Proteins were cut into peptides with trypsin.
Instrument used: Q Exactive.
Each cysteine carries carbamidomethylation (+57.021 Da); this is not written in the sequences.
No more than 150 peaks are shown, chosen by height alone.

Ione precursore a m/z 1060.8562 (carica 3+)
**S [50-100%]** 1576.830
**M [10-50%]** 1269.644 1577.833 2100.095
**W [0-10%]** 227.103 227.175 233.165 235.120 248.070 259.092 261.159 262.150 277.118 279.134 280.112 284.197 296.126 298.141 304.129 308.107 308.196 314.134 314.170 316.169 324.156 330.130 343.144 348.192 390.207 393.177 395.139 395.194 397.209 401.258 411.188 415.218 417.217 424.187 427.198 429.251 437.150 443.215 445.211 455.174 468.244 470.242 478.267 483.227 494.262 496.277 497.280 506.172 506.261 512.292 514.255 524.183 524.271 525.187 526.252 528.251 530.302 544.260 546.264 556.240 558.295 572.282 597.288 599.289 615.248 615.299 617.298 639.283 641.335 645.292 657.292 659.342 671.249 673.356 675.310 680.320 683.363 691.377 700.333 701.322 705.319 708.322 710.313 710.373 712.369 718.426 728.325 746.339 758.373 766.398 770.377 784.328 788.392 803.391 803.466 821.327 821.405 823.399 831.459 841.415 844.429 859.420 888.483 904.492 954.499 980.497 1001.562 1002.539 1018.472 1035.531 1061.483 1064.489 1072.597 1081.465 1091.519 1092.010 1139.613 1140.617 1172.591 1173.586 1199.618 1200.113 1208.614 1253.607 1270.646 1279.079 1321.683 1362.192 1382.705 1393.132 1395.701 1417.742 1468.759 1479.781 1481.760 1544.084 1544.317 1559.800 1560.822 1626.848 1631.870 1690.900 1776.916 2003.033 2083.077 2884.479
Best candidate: FLSCFEPAEPPESIPPIPHMGEPVFLSR
ID confidence: 90%
Chemical formula: C147H218N34O41S2; Error: +0.2 ppm; Bonds covered: 13 of 27; Protein match: Peptidase M16 (FUT82_13050, A0A0B7GR12); Precursor neutral mass: 3179.547 Da
Peak labels: {"227.103": "internal EP", "233.165": "a2+", "235.120": "internal PH", "248.070": "internal SC", "261.159": "b2+", "262.150": "y2+", "277.118": "internal FE", "280.112": "internal CF-CO", "296.126": "internal PES-H2O", "298.141": "internal EPA", "308.107": "internal CF", "308.196": "internal IPP", "314.134": "internal PES", "324.156": "internal EPP", "348.192": "b3+", "395.139": "internal SCF", "395.194": "internal PAEP", "411.188": "internal PPES", "437.150": "internal CFE", "445.211": "internal FEPA", "455.174": "internal HMGE", "524.183": "internal SCFE", "524.271": "internal PPESI", "525.187": "internal SCFE isotope", "718.426": "y6+", "784.328": "b6+", "904.492": "y8+", "1035.531": "y9+", "1081.465": "b9+", "1172.591": "y10+", "1173.586": "y10+ isotope", "1269.644": "y11+", "1270.646": "y11+ isotope", "1479.781": "y13+", "1559.800": "y14-NH3+", "1576.830": "y14+", "1577.833": "y14+ isotope", "2003.033": "y18+", "2083.077": "y19-NH3+", "2100.095": "y19+"}